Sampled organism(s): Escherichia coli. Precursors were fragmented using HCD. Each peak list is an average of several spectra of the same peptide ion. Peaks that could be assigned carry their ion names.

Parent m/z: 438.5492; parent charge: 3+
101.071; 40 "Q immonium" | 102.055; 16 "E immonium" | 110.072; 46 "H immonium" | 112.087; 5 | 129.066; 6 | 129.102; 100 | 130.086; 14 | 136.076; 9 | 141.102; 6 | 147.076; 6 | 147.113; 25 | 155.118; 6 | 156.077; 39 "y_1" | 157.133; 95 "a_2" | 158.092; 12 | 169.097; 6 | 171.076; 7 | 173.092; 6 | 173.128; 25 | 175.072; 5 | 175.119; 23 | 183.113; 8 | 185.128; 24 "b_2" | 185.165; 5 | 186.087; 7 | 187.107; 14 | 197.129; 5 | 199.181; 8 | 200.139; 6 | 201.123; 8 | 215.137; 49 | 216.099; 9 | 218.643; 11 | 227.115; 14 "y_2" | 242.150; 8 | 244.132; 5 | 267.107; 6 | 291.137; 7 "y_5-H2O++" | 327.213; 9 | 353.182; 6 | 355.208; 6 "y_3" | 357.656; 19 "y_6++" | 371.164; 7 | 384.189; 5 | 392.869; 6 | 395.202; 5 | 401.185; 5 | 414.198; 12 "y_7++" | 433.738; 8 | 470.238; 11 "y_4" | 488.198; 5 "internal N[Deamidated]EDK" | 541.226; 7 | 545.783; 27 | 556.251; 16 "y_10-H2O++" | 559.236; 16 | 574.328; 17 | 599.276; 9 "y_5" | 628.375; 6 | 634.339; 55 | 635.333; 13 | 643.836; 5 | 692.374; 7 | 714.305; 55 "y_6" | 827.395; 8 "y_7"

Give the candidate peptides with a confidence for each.
ALQSSIN[Deamidated]EDKAH
Conf.: near certain